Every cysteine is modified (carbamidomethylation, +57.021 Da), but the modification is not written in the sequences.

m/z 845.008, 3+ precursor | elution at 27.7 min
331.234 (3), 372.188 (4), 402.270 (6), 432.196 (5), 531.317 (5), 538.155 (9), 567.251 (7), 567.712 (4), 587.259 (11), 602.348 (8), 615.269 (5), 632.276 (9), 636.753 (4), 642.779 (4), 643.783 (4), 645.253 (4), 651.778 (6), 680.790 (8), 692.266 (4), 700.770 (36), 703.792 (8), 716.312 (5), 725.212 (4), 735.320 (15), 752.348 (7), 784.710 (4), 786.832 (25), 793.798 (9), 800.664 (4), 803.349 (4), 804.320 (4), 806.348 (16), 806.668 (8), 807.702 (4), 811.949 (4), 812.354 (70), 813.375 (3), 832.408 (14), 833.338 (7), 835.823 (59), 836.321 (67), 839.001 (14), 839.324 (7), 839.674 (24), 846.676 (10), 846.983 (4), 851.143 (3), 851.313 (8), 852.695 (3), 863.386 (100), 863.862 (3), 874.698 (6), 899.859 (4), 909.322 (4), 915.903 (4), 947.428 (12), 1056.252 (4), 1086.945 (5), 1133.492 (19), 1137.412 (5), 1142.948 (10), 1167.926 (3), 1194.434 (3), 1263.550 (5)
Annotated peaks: y3+ 331.234, internal KDQ 372.188, y4+ 402.270, b7++ 432.196, y5+ 531.317, internal PS(ph)GSE 538.155, y11++ 567.251, b11-H3PO4++ 587.259, y6+ 602.348, b12-H3PO4++ 651.778, b12-NH3++ 692.266, b12++ 700.770, y14++ 703.792, b6+ 735.320, y16-H3PO4++ 786.832, b14++ 793.798, precursor-H3PO4+++ 812.354, y8+ 832.408, y16++ 835.823, y16++ M+1 836.321, precursor-H2O+++ 839.001, precursor-NH3+++ 839.324, b15++ 851.313, b7+ 863.386, y17++ 899.859, y9+ 947.428, y11+ 1133.492, b21++ 1137.412, y21++ 1142.948
Top candidate: FTDKDQQPS(ph)GSEGEDDDAEAALK [low] or FTDKDQQPSGS(ph)EGEDDDAEAALK [low]
Protein's organism: Homo sapiens | Observed mass: 2532.002 Da

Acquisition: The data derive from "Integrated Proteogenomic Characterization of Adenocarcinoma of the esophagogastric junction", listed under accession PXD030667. The sample was obtained from Homo sapiens. Proteins were cut into peptides with trypsin. Data were collected on autoflex.